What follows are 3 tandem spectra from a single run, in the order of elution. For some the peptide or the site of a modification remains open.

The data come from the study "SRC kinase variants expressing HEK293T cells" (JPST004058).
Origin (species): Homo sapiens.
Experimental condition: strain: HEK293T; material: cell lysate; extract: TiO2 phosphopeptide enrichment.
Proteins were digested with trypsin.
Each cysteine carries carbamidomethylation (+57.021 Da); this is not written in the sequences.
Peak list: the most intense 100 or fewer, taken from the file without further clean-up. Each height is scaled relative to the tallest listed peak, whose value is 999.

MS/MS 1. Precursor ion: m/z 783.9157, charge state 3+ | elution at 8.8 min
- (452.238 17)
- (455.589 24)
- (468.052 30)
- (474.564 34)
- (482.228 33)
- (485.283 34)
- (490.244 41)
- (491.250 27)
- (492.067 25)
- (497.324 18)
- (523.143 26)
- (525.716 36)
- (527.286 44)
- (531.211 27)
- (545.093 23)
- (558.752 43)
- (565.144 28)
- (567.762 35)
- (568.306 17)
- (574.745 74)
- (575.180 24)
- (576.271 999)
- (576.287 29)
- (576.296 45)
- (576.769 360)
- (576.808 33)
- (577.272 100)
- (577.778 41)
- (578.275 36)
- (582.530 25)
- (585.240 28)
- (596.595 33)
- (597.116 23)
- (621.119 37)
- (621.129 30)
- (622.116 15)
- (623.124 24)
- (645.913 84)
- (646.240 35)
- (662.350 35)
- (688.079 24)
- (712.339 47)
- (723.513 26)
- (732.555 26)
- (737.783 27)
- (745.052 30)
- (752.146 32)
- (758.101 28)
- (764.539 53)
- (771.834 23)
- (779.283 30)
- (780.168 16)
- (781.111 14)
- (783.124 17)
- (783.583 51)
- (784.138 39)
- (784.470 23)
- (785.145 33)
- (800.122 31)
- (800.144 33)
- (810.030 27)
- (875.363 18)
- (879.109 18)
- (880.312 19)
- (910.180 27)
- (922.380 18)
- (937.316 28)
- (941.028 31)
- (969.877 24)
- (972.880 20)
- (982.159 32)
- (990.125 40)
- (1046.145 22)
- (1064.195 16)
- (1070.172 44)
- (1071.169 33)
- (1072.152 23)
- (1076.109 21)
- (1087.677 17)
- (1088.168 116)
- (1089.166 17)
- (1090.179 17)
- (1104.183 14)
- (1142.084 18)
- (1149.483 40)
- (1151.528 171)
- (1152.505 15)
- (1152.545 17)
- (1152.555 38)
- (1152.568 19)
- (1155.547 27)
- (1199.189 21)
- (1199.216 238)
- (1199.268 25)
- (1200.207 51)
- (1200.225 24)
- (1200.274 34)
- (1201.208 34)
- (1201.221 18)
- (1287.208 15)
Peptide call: no peptide assigned

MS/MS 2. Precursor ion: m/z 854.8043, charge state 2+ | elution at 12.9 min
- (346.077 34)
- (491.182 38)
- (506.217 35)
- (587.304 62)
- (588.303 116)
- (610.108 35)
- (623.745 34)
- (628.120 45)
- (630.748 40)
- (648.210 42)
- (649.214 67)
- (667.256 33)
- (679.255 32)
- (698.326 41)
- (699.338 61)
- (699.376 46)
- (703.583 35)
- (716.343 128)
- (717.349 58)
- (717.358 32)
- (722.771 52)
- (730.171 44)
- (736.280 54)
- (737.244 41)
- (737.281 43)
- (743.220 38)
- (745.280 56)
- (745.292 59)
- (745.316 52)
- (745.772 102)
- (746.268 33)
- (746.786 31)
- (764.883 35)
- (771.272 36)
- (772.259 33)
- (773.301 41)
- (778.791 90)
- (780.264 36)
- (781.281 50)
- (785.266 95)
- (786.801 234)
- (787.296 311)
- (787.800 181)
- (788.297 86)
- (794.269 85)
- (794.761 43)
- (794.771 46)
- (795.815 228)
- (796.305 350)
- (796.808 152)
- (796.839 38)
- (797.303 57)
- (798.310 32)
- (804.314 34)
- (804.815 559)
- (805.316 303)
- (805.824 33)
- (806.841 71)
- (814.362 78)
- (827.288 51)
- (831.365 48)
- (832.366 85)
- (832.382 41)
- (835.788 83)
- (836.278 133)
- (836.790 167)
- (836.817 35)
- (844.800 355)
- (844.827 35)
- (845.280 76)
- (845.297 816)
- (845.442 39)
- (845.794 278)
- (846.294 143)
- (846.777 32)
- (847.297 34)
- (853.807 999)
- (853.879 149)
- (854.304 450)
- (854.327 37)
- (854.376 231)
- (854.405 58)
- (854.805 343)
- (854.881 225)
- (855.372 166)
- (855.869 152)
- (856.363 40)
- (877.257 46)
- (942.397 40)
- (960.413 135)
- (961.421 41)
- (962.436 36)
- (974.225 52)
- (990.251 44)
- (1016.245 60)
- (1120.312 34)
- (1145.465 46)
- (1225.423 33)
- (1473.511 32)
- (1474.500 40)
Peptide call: unassigned

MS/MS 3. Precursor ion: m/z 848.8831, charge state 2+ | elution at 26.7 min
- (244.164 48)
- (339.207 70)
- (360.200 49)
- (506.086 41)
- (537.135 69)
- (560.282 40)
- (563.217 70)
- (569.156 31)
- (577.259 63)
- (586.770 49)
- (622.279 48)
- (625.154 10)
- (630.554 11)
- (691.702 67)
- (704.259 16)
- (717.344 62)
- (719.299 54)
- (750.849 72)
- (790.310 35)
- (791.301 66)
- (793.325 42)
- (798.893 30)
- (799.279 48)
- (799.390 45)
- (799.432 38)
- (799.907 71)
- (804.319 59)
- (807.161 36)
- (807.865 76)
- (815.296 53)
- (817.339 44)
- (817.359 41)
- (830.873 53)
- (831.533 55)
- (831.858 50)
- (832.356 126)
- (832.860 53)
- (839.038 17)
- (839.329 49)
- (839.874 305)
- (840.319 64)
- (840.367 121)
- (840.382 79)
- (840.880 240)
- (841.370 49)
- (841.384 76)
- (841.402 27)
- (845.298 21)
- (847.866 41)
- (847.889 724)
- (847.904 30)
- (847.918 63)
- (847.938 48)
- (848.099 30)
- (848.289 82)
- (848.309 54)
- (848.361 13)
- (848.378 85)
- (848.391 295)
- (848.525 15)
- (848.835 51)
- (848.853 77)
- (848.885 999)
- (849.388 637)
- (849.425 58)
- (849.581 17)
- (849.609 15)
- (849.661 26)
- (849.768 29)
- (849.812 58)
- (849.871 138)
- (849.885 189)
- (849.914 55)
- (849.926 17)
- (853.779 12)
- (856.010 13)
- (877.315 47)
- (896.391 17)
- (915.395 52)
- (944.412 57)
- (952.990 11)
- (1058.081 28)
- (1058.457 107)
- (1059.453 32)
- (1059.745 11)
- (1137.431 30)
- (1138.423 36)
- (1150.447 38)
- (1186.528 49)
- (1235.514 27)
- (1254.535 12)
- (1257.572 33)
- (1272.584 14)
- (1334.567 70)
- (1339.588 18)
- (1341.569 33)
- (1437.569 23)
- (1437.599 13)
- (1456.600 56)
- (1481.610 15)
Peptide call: unidentified